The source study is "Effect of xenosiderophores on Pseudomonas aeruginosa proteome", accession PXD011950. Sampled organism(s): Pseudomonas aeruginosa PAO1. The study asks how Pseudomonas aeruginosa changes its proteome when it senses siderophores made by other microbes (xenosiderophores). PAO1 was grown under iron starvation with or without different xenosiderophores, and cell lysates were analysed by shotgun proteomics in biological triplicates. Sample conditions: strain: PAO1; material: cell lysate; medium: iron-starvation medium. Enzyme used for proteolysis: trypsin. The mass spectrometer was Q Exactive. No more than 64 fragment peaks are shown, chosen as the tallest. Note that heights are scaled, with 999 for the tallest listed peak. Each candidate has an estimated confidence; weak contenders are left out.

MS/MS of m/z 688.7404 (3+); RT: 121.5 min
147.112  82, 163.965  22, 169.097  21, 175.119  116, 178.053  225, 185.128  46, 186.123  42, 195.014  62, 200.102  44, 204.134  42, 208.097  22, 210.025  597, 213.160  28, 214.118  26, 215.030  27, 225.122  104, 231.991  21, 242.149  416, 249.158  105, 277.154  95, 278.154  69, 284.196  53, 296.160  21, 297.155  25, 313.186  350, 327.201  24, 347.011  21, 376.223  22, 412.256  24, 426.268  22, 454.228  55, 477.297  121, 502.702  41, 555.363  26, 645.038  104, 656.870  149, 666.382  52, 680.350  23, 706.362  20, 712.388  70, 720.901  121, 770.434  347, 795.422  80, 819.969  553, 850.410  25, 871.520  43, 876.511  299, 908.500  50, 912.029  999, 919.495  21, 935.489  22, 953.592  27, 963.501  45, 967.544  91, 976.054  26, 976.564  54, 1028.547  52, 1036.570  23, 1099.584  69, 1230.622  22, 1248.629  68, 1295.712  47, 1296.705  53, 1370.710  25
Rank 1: IQAIVVQPFDLERGPLLR
Match confidence: 0.99
PTMs: none | Formula: C95H158N26O25 | Theoretical neutral mass: 2063.1891 Da | Explained intensity: 64% | Residues the ladder does not order: P8-D10, L11-R13, G14-L17
Fragment ions: y1 = 175.119 | y5 = 555.363 | y8 = 953.592 | y8^2 = 477.297 | y11^2 = 656.870 | y12^2 = 720.901 | y13^2 = 770.434 | y14^2 = 819.969 | y15^2 = 876.511 | y16^2 = 912.029 | y17^2 = 976.054 | b2 = 242.149 | b3 = 313.186 | b4 = 426.268 | y11-NH3 = 1295.712 | y12-NH3^2 = 712.388 | y17-NH3^2 = 967.544 | b2-NH3 = 225.122 | b3-NH3 = 296.160 | AI internal = 185.128 | QA internal = 200.102 | IV internal = 213.160 | AIV internal = 284.196 | VVQ internal = 327.201 | QAIV internal = 412.256 | y17^2+i = 976.564 | y11-NH3+i = 1296.705
Another precursor seems to contribute: YLVLQGVSPAQLELVSYGK, charge 3, m/z 688.72; its peaks: y1 = 147.112 | y2 = 204.134 | b2 = 277.154 | b3 = 376.223 | y4 = 454.228 | y6 = 666.382 | y7 = 795.422 | y9 = 1036.570